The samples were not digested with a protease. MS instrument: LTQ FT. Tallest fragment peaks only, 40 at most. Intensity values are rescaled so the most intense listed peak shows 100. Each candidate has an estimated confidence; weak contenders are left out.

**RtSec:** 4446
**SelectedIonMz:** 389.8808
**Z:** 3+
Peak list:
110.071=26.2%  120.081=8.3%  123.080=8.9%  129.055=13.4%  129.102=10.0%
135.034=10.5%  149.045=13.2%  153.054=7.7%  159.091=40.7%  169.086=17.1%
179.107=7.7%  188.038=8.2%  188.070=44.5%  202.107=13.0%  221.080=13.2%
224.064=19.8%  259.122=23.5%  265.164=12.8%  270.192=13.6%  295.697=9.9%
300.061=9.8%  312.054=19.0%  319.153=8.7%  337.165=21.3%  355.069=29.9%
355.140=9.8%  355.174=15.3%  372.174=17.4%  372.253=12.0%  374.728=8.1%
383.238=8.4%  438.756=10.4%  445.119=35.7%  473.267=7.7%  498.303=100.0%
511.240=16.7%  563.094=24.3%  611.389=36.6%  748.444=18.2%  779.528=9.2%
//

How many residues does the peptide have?
It contains 9 residues.

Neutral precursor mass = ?
It comes to 1166.621 Da, via (m/z − 1.00728) × 3.

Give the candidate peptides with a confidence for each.
#1 RLLDLHQSW (99%)

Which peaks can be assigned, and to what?
b2 at 270.192, b4 at 498.303, b5 at 611.389, b6 at 748.444, b6 2+ at 374.728, b7 2+ at 438.756, b8-H2O 2+ at 473.267, Imm-H at 110.071, Imm-W at 159.091

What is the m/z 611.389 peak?
The peak at m/z 611.389 is assigned to b5, which represents the first 5 residues (RLLDL), charge 1+.

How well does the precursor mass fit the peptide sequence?
m/z (calc) = 389.8805; error = +0.8 ppm.

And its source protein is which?
Geranylgeranyl transferase type-1 subunit beta (PGGT1B, P53609), residues 353 to 361.

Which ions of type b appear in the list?
b2, b4, b5, b6 and b7.